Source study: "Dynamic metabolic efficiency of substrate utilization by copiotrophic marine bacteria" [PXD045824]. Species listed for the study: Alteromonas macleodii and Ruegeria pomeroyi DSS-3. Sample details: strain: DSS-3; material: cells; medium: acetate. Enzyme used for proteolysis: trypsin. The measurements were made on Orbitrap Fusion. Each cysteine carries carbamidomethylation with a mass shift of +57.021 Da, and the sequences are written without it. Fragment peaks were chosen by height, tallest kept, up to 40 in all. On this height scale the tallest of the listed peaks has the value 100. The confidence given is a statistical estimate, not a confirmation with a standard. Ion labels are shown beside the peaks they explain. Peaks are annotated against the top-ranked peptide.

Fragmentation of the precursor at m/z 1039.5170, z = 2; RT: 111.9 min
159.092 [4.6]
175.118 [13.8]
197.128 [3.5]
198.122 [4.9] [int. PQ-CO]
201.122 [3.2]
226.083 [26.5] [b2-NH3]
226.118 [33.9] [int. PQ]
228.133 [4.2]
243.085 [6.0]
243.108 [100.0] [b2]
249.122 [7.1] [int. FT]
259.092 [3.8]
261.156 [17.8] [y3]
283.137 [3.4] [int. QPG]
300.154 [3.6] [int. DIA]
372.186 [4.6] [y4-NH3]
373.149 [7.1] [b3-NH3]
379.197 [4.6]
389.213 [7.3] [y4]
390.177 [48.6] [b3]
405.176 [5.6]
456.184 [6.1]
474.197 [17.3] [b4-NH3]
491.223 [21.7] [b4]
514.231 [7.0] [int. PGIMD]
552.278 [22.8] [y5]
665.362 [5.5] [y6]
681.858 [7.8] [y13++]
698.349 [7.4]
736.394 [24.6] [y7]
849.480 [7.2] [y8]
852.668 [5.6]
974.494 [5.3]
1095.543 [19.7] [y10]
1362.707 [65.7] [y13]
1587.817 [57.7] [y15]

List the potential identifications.
- NQFTPQPGIMDIALYQGGK, confident

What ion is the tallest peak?
m/z 243.108 is assigned as b2, that is, the first 2 residues (NQ), charge 1+.

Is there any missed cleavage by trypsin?
The peptide contains none.